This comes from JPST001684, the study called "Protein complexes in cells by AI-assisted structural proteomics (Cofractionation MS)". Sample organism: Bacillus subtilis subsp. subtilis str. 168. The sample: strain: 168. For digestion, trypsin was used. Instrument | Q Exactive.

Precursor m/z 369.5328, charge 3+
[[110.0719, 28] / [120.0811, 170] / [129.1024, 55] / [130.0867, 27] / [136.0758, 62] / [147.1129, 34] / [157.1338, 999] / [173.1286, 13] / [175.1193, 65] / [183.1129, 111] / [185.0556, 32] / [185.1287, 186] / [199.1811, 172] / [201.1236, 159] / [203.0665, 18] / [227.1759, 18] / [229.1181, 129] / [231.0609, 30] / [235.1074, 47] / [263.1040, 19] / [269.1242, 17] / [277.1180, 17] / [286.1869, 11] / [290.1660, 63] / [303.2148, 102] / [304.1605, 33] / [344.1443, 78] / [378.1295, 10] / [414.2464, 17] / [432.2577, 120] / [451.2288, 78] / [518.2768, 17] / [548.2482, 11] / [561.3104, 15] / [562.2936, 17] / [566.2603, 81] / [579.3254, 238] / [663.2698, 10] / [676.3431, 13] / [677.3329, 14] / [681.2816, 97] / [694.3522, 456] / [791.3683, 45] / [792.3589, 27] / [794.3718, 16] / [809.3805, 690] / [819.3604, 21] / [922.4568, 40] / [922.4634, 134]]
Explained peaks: 157.1338 a2, 809.3805 y6, 694.3522 y5, 579.3254 y4, 185.1287 b2, 199.1811 LL-CO internal, 120.0811 imm. F, 201.1236 LD-CO internal, 922.4634 y7, 229.1181 LD internal, 432.2577 y3, 303.2148 y2, 344.1443 LDD internal, 290.1660 y4^2+, 129.1024 y1-H2O, 235.1074 DF-CO internal, 791.3683 y6-H2O, 147.1129 y1, 231.0609 DD internal, 130.0867 y1-NH3, 792.3589 y6-NH3, 263.1040 DF internal, 203.0665 DD-CO internal, 227.1759 LL internal, 277.1180 FE internal, 518.2768 y8^2+, 414.2464 y3-H2O, 562.2936 y4-NH3, 561.3104 y4-H2O, 676.3431 y5-H2O, 548.2482 DFER internal, 286.1869 y2-NH3, 378.1295 DDF internal
Sequence: ALLDDFERK
Match probability: 99%
Modifications: none; Elemental formula: C49H79N13O16; Theoretical neutral mass: 1105.5768 Da; Precursor error: -0.2 ppm; Intensity explained: 85%; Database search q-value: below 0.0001; Measured neutral mass: 1105.577 Da